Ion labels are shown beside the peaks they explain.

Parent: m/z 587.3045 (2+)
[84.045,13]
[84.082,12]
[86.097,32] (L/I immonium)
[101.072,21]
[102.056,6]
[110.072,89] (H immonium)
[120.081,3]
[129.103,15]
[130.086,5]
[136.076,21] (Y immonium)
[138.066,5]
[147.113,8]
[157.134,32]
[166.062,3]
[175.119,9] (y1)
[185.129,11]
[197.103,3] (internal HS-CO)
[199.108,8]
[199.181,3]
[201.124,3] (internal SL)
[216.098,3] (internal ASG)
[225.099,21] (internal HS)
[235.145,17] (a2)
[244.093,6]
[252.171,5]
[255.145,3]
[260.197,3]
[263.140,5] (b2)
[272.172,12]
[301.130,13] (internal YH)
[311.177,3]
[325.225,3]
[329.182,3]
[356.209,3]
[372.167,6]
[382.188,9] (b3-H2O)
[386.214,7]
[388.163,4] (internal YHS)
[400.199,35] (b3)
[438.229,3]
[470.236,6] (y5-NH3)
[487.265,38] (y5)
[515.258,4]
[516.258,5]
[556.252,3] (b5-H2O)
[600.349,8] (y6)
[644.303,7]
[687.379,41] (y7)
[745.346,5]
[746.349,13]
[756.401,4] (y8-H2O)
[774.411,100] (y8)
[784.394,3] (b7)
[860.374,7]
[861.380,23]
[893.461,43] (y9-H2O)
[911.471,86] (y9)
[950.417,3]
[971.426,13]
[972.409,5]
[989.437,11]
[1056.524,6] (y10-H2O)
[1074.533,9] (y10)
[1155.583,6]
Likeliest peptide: VYHSSLPASGR, probability 99%
Modified residues: none
Precursor mass error: +0.5 ppm
Explained intensity: 67%
Bond coverage: 8 of 10
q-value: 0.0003
Species: Mus musculus
Precursor neutral mass: 1172.594 Da
Order not fixed by the main ion series: A8-G10

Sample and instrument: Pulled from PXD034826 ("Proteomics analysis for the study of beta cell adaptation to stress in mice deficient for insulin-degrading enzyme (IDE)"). Sample species: Mus musculus. Sample details: strain: NOD; material: pancreatic islets. Peptides were generated by digestion with trypsin. The mass spectrometer used for acquisition was timsTOF. Multiply charged fragments may be listed at their singly charged m/z, since the data were charge-deconvoluted.